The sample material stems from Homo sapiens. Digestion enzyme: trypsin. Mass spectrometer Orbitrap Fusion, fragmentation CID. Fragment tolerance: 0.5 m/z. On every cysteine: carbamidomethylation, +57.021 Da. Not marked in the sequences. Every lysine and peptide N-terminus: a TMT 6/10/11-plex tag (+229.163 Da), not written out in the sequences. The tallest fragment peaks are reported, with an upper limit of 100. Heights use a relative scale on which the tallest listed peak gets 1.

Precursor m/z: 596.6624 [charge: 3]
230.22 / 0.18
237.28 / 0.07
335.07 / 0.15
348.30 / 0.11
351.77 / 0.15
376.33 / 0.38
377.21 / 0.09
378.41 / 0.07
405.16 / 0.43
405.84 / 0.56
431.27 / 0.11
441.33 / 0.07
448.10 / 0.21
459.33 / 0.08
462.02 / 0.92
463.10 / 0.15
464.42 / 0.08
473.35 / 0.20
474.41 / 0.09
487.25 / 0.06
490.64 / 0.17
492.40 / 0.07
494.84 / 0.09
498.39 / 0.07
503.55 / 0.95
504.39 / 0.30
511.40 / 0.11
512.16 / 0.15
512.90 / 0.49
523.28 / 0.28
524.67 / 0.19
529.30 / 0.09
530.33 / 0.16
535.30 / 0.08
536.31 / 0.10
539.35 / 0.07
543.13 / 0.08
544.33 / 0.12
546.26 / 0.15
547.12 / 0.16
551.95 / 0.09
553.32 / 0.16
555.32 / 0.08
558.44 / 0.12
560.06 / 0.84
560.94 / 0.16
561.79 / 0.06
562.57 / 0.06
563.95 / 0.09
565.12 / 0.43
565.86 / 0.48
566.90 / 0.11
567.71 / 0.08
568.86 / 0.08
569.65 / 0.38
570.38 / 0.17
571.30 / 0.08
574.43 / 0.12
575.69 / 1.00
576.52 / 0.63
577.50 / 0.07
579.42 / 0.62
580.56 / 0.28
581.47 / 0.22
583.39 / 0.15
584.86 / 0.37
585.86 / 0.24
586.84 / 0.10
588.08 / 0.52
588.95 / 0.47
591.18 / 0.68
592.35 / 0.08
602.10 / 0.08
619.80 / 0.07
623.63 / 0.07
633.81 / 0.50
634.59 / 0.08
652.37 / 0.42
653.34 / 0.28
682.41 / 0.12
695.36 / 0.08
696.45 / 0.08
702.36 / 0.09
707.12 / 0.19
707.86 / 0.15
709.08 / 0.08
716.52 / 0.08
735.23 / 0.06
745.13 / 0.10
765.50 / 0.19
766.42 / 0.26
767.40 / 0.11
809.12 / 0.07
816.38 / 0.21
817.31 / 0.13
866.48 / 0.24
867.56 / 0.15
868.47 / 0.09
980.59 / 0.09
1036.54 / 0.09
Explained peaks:
ion	m/z
b4++	348.30
y1	376.33
y1 iso1	377.21
b5++	405.16
a2	459.33
b6++	462.02
b2	487.25
y6++	490.64
y2	523.28
a3	530.33
b3	558.44
b8-H2O++	560.06
b8++	568.86
b9++	633.81
y3	652.37
b4	695.36
y4	765.50
y5	866.48
y5 iso1	867.56
Ranking: {"EQAHNLTIEM[Oxidation]K": 0.99}
Monoisotopic mass: 1786.9653 Da
Precursor error: +0.0 ppm
Backbone bonds with an ion: 9 of 10
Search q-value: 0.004
Species: Homo sapiens
Stretches of unproven order: E1-Q2